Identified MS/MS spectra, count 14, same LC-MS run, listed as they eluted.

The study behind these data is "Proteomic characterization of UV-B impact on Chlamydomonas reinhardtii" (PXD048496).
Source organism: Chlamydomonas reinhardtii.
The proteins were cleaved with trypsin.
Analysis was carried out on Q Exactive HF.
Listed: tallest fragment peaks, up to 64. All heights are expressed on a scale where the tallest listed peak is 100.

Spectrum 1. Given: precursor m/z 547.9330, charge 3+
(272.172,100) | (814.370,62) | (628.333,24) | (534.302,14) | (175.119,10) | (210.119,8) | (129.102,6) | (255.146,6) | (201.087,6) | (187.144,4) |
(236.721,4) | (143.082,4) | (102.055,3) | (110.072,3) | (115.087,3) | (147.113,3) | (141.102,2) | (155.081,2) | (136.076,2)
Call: AAEARGEEAEAAVDPR
Chance of being right: 0.90
Alternatives: none
Formula: C66H108N22O27
Monoisotopic mass: 1640.7754 Da
Precursor mass error: +1.1 ppm
Share of listed intensity explained: 73%
Protein match: 26S proteasome non-ATPase regulatory subunit 1 homolog (CHLRE_17g727950v5, A0A2K3CQS9)
Observed mass: 1640.777 Da
Assigned peaks:
m/z 175.119: y1
m/z 272.172: y2
m/z 143.082: b2
m/z 814.370: b8
m/z 255.146: y2-NH3
m/z 115.087: a2
m/z 201.087: internal-AE
m/z 102.055: Imm-E

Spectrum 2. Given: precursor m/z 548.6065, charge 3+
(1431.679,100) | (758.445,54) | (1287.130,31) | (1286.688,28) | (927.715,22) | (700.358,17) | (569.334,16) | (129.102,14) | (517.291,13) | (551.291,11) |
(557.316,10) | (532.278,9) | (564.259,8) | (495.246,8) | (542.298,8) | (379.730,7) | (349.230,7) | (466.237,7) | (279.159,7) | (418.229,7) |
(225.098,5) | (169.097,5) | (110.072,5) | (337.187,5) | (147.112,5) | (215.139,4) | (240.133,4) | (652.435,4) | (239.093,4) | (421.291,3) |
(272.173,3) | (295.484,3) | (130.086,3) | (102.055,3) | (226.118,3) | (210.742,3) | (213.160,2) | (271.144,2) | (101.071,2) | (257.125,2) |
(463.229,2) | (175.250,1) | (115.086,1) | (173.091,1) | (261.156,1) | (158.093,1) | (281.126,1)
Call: M(ox)DSKHEAAGALVEAAK
Chance of being right: 0.90
Alternatives: none
Formula: C68H114N20O25S
Monoisotopic mass: 1642.7985 Da
Precursor mass error: -0.5 ppm
Share of listed intensity explained: 27%
Protein match: Uncharacterized protein (CHLRE_02g099150v5, A8I1Y7)
Observed mass: 1642.798 Da
Assigned peaks:
m/z 147.112: y1
m/z 418.229: y4
m/z 517.291: y5
m/z 758.445: y8
m/z 379.730: y8^2
m/z 564.259: b11^2
m/z 129.102: y1-H2O
m/z 130.086: y1-NH3
m/z 466.237: internal-KHEA
m/z 102.055: Imm-E
m/z 110.072: Imm-H

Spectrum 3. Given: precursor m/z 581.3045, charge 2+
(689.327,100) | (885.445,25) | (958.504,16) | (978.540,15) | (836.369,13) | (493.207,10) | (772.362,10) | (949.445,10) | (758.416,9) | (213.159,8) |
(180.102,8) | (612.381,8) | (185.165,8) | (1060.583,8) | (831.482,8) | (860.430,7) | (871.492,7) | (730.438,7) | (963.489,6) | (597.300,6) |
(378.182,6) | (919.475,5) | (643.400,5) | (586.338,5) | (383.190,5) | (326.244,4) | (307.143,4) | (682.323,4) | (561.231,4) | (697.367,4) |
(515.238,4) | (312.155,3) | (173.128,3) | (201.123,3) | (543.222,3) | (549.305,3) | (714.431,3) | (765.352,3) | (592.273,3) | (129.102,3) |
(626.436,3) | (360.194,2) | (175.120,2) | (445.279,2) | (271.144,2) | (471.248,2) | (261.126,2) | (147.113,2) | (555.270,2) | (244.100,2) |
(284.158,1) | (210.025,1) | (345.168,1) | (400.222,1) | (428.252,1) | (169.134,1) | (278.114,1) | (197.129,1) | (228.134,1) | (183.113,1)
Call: IVLM(ox)PVDAC(cam)K
Chance of being right: 0.99
Alternatives: none
Formula: C50H88N12O15S2
Monoisotopic mass: 1160.5934 Da
Precursor mass error: +0.9 ppm
Share of listed intensity explained: 57%
Protein match: Uncharacterized protein (CHLRE_11g467535v5, A8JF47)
Observed mass: 1160.594 Da
Assigned peaks:
m/z 147.113: y1
m/z 307.143: y2
m/z 378.182: y3
m/z 493.207: y4
m/z 592.273: y5
m/z 689.327: y6
m/z 345.168: y6^2
m/z 836.369: y7
m/z 949.445: y8
m/z 213.159: b2
m/z 326.244: b3
m/z 129.102: y1-H2O
m/z 772.362: y7-CH4SO
m/z 885.445: y8-CH4SO
m/z 185.165: a2
m/z 549.305: prec-CH4SO^2
m/z 169.134: internal-PV-CO
m/z 197.129: internal-PV
m/z 261.126: internal-LM(ox)
m/z 312.155: internal-PVD
m/z 360.194: internal-VLM(ox)
m/z 383.190: internal-PVDA
m/z 543.222: internal-PVDAC(cam)

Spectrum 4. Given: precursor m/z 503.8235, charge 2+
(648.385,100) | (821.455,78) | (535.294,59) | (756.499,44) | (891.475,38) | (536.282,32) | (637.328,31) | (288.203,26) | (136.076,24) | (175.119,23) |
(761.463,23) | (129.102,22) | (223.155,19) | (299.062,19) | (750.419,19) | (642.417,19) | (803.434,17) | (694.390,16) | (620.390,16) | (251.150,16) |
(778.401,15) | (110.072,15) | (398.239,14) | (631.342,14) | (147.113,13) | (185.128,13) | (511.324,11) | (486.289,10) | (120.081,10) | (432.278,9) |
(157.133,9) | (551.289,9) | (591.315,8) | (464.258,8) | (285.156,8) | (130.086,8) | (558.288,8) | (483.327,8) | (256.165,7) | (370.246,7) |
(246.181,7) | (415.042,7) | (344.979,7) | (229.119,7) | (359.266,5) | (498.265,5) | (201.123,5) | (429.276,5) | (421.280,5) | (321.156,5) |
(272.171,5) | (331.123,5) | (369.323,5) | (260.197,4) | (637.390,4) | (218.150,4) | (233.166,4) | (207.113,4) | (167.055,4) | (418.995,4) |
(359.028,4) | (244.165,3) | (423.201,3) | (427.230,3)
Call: HLGGVAIIVK
Chance of being right: 0.99
Alternatives: none
Formula: C47H83N13O11
Monoisotopic mass: 1005.6335 Da
Precursor mass error: -1.0 ppm
Share of listed intensity explained: 38%
Protein match: Aconitate hydratase, mitochondrial (CHLRE_01g042750v5, A0A2K3E7I5)
Observed mass: 1005.632 Da
Assigned peaks:
m/z 147.113: y1
m/z 246.181: y2
m/z 359.266: y3
m/z 756.499: y8
m/z 251.150: b2
m/z 464.258: b5
m/z 535.294: b6
m/z 648.385: b7
m/z 761.463: b8
m/z 129.102: y1-H2O
m/z 130.086: y1-NH3
m/z 223.155: a2
m/z 620.390: a7
m/z 285.156: internal-GGVA
m/z 110.072: Imm-H

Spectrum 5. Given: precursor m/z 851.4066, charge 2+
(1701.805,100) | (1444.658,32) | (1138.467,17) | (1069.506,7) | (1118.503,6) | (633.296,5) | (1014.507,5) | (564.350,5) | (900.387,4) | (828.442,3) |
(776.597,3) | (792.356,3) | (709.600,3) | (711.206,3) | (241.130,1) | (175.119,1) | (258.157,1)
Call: TRPYDSSESDYLIR
Chance of being right: 0.90
Alternatives: none
Formula: C73H112N20O27
Monoisotopic mass: 1700.8006 Da
Precursor mass error: -1.1 ppm
Share of listed intensity explained: 85%
Protein match: Small ribosomal subunit protein uS4c (rps4, P48270)
Observed mass: 1700.799 Da
Assigned peaks:
m/z 175.119: y1
m/z 564.350: y4
m/z 1069.506: y9
m/z 1444.658: y12
m/z 258.157: b2
m/z 633.296: b5
m/z 1138.467: b10
m/z 241.130: b2-NH3
m/z 1701.805: prec

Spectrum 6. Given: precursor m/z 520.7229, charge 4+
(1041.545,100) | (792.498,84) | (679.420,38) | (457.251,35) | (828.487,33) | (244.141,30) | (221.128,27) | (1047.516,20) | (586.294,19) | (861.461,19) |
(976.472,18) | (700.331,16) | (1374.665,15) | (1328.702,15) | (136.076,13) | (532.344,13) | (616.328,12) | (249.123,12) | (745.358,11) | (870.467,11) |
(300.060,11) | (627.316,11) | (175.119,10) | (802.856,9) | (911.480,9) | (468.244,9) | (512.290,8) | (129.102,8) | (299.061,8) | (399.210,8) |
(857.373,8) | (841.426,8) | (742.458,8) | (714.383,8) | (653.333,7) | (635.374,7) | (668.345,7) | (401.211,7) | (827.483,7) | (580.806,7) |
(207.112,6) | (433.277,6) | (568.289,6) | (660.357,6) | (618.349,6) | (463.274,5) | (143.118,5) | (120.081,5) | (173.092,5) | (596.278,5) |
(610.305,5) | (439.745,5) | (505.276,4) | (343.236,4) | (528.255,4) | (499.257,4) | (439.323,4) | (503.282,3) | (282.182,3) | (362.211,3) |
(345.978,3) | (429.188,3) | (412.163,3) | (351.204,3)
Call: AEDC(cam)DDAIREYDDLSHR
Chance of being right: 0.90
Alternatives: none
Formula: C83H126N26O35S
Monoisotopic mass: 2078.8600 Da
Precursor mass error: +1.2 ppm
Share of listed intensity explained: 12%
Protein match: Mitochondrial proton/calcium exchanger protein (CHLRE_15g639150v5, A0A2K3CWS2)
Observed mass: 2078.862 Da
Assigned peaks:
m/z 175.119: y1
m/z 399.210: y3
m/z 512.290: y4
m/z 627.316: y5
m/z 1374.665: y11
m/z 745.358: y12^2
m/z 802.856: y13^2
m/z 610.305: y5-NH3
m/z 173.092: a2
m/z 136.076: Imm-Y

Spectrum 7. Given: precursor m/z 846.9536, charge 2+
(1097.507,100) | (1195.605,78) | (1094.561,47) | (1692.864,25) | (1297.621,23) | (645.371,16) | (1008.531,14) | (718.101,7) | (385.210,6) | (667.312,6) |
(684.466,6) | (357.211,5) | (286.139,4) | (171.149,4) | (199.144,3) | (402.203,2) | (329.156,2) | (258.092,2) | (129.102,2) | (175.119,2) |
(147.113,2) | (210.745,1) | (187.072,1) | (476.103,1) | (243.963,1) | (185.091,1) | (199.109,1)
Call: VVGEITSGAFSPC(cam)LKK
Chance of being right: 0.90
Alternatives: none
Formula: C75H125N19O23S
Monoisotopic mass: 1691.8916 Da
Precursor mass error: +0.6 ppm
Share of listed intensity explained: 47%
Protein match: Aminomethyltransferase (CHLRE_03g193750v5, A0A2K3DYI9)
Observed mass: 1691.893 Da
Assigned peaks:
m/z 147.113: y1
m/z 645.371: y5
m/z 1094.561: y10
m/z 1195.605: y11
m/z 199.144: b2
m/z 385.210: b4
m/z 129.102: y1-H2O
m/z 171.149: a2
m/z 357.211: a4
m/z 185.091: internal-SP
m/z 187.072: internal-GE
m/z 258.092: internal-PC(cam)
m/z 286.139: internal-VGE

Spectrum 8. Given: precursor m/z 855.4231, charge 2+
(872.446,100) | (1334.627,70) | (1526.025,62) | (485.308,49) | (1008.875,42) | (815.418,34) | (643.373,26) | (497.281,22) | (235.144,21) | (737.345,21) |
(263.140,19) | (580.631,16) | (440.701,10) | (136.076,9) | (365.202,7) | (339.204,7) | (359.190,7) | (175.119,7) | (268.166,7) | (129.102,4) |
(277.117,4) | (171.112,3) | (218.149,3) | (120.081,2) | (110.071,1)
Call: YVIGEFEGGDSAPAVAK
Chance of being right: 0.90
Alternatives: none
Formula: C77H116N18O26
Monoisotopic mass: 1708.8308 Da
Precursor mass error: +0.5 ppm
Share of listed intensity explained: 65%
Protein match: Uncharacterized protein (CHLRE_16g659350v5, A8J8L3)
Observed mass: 1708.832 Da
Assigned peaks:
m/z 218.149: y2
m/z 485.308: y5
m/z 643.373: y7
m/z 815.418: y9
m/z 872.446: y10
m/z 1334.627: y14
m/z 263.140: b2
m/z 129.102: y1-H2O
m/z 235.144: a2
m/z 171.112: internal-IG
m/z 268.166: internal-PAV
m/z 277.117: internal-EF
m/z 339.204: internal-APAV
m/z 120.081: Imm-F
m/z 136.076: Imm-Y

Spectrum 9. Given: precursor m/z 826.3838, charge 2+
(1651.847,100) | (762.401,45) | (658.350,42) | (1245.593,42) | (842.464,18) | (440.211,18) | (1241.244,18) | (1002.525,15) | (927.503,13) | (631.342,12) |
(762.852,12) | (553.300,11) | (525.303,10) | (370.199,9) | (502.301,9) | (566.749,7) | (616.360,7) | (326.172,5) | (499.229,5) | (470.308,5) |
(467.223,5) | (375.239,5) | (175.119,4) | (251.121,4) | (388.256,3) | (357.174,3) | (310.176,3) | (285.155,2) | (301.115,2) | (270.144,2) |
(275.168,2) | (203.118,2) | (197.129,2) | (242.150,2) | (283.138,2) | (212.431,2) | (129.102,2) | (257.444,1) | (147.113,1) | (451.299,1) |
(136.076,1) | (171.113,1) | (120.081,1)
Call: FMQGDAC(cam)ALPADLSR
Chance of being right: 0.90
Alternatives: none
Formula: C69H110N20O23S2
Monoisotopic mass: 1650.7494 Da
Precursor mass error: +2.2 ppm
Share of listed intensity explained: 26%
Protein match: Methyltransferase type 11 domain-containing protein (CHLRE_12g503650v5, A8IJL8)
Observed mass: 1650.753 Da
Assigned peaks:
m/z 175.119: y1
m/z 375.239: y3
m/z 658.350: y6
m/z 842.464: y8
m/z 1245.593: y12
m/z 251.121: a2
m/z 301.115: internal-QGD
m/z 120.081: Imm-F

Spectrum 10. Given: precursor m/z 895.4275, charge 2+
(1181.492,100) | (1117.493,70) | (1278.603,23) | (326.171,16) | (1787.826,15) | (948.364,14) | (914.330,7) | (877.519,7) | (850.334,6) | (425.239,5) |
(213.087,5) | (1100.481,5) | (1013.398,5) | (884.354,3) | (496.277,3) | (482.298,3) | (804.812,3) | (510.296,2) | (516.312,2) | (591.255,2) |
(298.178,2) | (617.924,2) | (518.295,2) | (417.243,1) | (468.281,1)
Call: ALPDIVPAVSGC(cam)M(ox)NDSK
Chance of being right: 0.90
Alternatives: none
Formula: C74H124N20O27S2
Monoisotopic mass: 1788.8386 Da
Precursor mass error: +1.0 ppm
Share of listed intensity explained: 71%
Protein match: Elongation factor 3 (CHLRE_04g222700v5, A8ISZ1)
Observed mass: 1788.840 Da
Assigned peaks:
m/z 914.330: y8
m/z 1013.398: y9
m/z 1181.492: y11
m/z 591.255: y11^2
m/z 510.296: b5
m/z 850.334: y8-CH4SO
m/z 1117.493: y11-CH4SO
m/z 482.298: a5
m/z 326.171: internal-LPD
m/z 425.239: internal-PDIV

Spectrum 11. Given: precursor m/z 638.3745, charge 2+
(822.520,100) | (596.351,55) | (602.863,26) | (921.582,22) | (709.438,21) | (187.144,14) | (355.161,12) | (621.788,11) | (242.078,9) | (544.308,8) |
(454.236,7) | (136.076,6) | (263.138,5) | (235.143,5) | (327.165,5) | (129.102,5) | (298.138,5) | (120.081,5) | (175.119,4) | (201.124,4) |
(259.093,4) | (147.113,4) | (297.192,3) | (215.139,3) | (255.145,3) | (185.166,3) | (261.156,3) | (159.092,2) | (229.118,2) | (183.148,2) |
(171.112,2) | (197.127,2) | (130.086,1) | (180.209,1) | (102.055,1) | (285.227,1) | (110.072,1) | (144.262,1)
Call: LDPGALAGPPLVR
Chance of being right: 0.90
Alternatives: none
Formula: C58H98N16O16
Monoisotopic mass: 1274.7347 Da
Precursor mass error: -0.2 ppm
Share of listed intensity explained: 35%
Protein match: Protein DETOXIFICATION (CHLRE_10g445850v5, A0A2K3DAT9)
Observed mass: 1274.734 Da
Assigned peaks:
m/z 175.119: y1
m/z 709.438: y7
m/z 822.520: y8
m/z 229.118: b2
m/z 201.124: a2

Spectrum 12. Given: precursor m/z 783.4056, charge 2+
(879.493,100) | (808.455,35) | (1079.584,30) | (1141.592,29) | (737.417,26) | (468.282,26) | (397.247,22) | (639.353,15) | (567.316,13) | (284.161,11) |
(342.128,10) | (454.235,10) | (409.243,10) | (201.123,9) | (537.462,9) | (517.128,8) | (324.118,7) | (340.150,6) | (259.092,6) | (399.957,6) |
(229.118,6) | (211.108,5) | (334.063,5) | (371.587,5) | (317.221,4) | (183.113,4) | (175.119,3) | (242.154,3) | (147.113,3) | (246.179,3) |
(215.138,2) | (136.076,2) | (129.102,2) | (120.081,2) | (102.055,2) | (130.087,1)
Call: EVEETVAAVASAYVK
Chance of being right: 0.99
Alternatives: none
Formula: C69H112N16O25
Monoisotopic mass: 1564.7985 Da
Precursor mass error: -1.2 ppm
Share of listed intensity explained: 52%
Protein match: Long-chain-fatty-acid--CoA ligase (CHLRE_03g182050v5, A8JH58)
Observed mass: 1564.797 Da
Assigned peaks:
m/z 147.113: y1
m/z 246.179: y2
m/z 409.243: y3
m/z 567.316: y5
m/z 737.417: y7
m/z 808.455: y8
m/z 879.493: y9
m/z 229.118: b2
m/z 129.102: y1-H2O
m/z 130.087: y1-NH3
m/z 211.108: b2-H2O
m/z 340.150: b3-H2O
m/z 102.055: a1
m/z 201.123: a2
m/z 259.092: internal-EE
m/z 136.076: Imm-Y

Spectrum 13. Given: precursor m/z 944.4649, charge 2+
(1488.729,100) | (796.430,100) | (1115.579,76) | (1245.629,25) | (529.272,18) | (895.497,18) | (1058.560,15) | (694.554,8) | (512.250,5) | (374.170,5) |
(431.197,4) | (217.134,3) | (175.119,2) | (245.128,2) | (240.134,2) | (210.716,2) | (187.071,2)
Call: EGVNPFEGYVPAVPAGER
Chance of being right: 0.90
Alternatives: none
Formula: C85H126N22O27
Monoisotopic mass: 1886.9163 Da
Precursor mass error: -0.5 ppm
Share of listed intensity explained: 64%
Protein match: UTP-monosaccharide-1-phosphate uridylyltransferase (CHLRE_14g621751v5, A0A2K3CY14)
Observed mass: 1886.915 Da
Assigned peaks:
m/z 175.119: y1
m/z 529.272: y5
m/z 796.430: y8
m/z 895.497: y9
m/z 1058.560: y10
m/z 1115.579: y11
m/z 187.071: b2
m/z 512.250: y5-NH3
m/z 217.134: internal-PF-CO
m/z 245.128: internal-PF
m/z 374.170: internal-PFE

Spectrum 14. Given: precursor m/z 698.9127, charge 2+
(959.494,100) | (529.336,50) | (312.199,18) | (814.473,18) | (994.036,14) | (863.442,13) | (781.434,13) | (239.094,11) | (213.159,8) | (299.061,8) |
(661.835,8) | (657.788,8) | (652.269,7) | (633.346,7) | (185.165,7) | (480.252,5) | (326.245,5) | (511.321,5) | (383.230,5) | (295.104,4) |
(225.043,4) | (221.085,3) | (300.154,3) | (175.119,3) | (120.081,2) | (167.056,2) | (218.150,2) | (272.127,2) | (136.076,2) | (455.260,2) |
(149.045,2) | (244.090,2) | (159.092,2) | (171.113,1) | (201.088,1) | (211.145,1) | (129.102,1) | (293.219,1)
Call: VLVAEAWVPTIAK
Chance of being right: 0.90
Alternatives: none
Formula: C67H109N15O17
Monoisotopic mass: 1395.8126 Da
Precursor mass error: -1.2 ppm
Share of listed intensity explained: 29%
Protein match: V-type proton ATPase subunit a (CHLRE_09g402500v5, A8J1K0)
Observed mass: 1395.811 Da
Assigned peaks:
m/z 218.150: y2
m/z 529.336: y5
m/z 814.473: y7
m/z 213.159: b2
m/z 129.102: y1-H2O
m/z 511.321: y5-H2O
m/z 185.165: a2
m/z 300.154: internal-VAE
m/z 383.230: internal-PTIA
m/z 159.092: Imm-W